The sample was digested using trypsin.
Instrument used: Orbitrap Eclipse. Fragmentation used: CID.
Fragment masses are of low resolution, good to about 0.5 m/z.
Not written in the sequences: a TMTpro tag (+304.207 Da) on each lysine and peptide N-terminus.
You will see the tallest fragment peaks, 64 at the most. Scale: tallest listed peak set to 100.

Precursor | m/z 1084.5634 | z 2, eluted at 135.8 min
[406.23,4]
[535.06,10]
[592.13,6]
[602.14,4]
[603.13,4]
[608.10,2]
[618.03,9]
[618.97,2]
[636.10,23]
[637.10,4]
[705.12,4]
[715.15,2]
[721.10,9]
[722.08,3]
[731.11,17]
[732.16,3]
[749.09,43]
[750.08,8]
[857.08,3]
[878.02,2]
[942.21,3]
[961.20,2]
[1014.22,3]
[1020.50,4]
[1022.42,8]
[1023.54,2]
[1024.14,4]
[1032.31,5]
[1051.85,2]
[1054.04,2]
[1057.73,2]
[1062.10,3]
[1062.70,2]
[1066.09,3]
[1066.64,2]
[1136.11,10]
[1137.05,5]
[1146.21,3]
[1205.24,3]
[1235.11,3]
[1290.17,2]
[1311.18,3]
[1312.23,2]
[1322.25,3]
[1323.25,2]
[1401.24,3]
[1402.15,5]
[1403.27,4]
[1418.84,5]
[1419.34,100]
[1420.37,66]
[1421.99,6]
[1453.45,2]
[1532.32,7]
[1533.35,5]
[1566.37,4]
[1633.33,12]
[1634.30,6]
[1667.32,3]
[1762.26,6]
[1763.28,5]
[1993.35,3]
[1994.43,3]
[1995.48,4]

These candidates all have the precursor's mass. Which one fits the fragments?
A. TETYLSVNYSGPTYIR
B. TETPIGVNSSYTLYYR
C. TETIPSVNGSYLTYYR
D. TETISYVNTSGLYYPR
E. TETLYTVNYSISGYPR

Answer C: TETIPSVNGSYLTYYR.

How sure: 99%
Identified fragments:
  535.06 b_2
  602.14 y_4
  608.10 a_3
  618.03 b_3-H2O or y_10++
  636.10 b_3
  637.10 b_3 M+1
  715.15 y_5
  721.10 a_4
  731.11 b_4-H2O
  732.16 b_4-H2O M+1
  749.09 b_4
  750.08 b_4 M+1
  878.02 y_6
  1014.22 b_7-H2O
  1032.31 b_7
  1136.11 y_9
  1137.05 y_9 M+1
  1146.21 b_8
  1322.25 y_11
  1323.25 y_11 M+1
  1401.24 y_12-H2O
  1419.34 y_12
  1420.37 y_12 M+1
  1453.45 b_11
  1566.37 b_12
  1633.33 y_14
  1634.30 y_14 M+1